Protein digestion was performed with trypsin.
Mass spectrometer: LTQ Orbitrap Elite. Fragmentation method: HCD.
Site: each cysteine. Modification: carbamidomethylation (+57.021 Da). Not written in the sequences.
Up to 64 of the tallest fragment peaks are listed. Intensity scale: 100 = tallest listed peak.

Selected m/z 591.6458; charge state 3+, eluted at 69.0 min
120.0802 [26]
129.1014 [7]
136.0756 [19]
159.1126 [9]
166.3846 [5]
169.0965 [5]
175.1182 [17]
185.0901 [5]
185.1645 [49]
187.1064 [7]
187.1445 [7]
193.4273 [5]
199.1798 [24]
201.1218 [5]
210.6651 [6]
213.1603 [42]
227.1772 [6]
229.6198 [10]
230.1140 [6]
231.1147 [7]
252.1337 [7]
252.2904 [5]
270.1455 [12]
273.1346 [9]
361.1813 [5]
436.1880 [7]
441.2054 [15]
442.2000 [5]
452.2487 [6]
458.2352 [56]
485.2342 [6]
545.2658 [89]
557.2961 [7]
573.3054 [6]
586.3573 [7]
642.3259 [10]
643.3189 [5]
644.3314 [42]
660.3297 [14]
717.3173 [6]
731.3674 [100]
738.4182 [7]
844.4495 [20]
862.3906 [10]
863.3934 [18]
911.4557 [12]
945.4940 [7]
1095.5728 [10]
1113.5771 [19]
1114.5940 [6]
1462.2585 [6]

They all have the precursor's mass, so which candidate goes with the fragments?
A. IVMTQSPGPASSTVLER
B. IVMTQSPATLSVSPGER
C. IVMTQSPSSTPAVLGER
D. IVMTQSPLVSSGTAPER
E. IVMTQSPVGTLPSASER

B

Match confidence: 99%
Fragment ions: 731.3674: y7, 545.2658: y5, 458.2352: y4, 185.1645: a2, 644.3314: y6, 213.1603: b2, 844.4495: y8, 1113.5771: y11, 175.1182: y1, 441.2054: y4-NH3, 660.3297: b6, 270.1455: internal-PAT, 911.4557: b9-H2O, 642.3259: b6-H2O, 229.6198: y4++, 1095.5728: y11-H2O, 159.1126: internal-SV-CO, 273.1346: y5++, 187.1064: internal-SV, 252.1337: internal-PAT-H2O, 945.4940: y9, 557.2961: y11++, 231.1147: internal-VM, 573.3054: b5, 230.1140: internal-TQ, 169.0965: internal-PA, 185.0901: internal-SP, 643.3189: b6-NH3, 201.1218: internal-LS, 361.1813: y3